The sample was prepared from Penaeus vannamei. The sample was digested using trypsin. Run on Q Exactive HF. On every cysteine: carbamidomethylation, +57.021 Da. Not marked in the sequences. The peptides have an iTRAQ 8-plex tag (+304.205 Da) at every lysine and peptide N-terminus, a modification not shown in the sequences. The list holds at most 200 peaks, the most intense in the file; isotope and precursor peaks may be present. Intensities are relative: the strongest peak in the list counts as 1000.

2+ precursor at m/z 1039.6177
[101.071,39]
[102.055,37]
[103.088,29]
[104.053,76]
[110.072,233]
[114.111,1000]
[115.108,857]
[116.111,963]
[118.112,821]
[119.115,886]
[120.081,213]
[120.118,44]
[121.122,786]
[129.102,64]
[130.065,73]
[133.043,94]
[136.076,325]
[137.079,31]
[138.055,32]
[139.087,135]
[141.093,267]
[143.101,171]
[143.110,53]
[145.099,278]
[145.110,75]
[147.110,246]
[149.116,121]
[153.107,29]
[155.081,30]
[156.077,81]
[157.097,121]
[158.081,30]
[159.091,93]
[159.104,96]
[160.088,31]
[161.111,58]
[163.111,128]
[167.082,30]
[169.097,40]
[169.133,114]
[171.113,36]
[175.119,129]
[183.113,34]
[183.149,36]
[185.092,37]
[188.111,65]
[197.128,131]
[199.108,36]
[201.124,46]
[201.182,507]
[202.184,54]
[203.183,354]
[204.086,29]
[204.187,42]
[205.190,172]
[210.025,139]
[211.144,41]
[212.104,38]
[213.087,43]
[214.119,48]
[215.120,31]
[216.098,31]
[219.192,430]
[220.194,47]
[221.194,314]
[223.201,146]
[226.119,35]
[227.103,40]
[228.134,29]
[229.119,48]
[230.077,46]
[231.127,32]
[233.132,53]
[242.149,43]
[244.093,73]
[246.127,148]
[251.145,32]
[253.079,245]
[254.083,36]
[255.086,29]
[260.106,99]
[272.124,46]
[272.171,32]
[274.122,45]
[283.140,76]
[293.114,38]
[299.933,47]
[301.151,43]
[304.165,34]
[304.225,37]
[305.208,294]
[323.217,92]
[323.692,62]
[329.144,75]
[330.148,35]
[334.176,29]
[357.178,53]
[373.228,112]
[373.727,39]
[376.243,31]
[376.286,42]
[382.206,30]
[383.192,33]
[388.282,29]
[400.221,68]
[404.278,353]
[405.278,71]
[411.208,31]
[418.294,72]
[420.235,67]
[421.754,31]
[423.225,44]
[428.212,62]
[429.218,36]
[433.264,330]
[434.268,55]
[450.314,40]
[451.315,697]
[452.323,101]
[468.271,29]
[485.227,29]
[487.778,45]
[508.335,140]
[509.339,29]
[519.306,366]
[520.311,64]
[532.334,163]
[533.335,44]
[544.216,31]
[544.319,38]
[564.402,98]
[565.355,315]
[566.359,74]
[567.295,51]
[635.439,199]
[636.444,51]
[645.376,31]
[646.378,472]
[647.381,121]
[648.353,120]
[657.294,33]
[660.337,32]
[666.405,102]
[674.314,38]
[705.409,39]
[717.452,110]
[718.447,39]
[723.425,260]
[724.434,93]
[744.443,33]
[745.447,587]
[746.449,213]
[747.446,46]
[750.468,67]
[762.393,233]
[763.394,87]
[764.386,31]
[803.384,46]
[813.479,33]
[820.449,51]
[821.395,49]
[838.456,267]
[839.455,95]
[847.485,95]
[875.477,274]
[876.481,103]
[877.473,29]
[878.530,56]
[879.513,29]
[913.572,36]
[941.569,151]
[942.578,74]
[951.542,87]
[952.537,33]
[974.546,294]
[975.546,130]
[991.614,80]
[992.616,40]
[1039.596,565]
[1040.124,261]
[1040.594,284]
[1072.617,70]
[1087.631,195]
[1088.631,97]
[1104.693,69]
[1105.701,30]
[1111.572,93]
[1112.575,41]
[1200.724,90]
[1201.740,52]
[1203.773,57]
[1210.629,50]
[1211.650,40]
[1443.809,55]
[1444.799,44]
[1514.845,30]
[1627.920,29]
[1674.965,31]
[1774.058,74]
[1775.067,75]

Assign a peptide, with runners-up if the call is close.
VDENIVLLQDAIK (high, 99%)

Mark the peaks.
114.11 [tag reporter], 116.11 [tag reporter], 119.12 [tag reporter], 115.11 [tag reporter], 118.11 [tag reporter], 121.12 [tag reporter], 451.32 [y1], 519.31 [b2], 404.28 [b1], 974.55 [b6], 875.48 [b5], 762.39 [b4], 635.44 [y3], 1087.63 [b7], 975.55 [b6 isotope], 648.35 [b3], 876.48 [b5 isotope], 564.40 [y2], 1088.63 [b7 isotope], 847.49 [a5], 1200.72 [b8], 763.39 [b4 isotope], 991.61 [y6], 405.28 [b1 isotope], 1104.69 [y7], 750.47 [y4], 520.31 [b2 isotope], 428.21 [int. LQDA], 1203.77 [y8], 878.53 [y5], 1443.81 [b10], 357.18 [int. ENI], 636.44 [y3 isotope], 120.12 [tag reporter], 376.29 [a1], 992.62 [y6 isotope], 101.07 [immonium Q], 102.06 [immonium E], 429.22 [int. LQDA isotope], 1674.97 [y12], 1514.85 [b11], 1105.70 [y7 isotope], 1627.92 [b12]

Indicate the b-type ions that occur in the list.
b1, b2, b3, b4, b5, b6, b7, b8, b10, b11 and b12.

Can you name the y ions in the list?
y1, y2, y3, y4, y5, y6, y7, y8 and y12.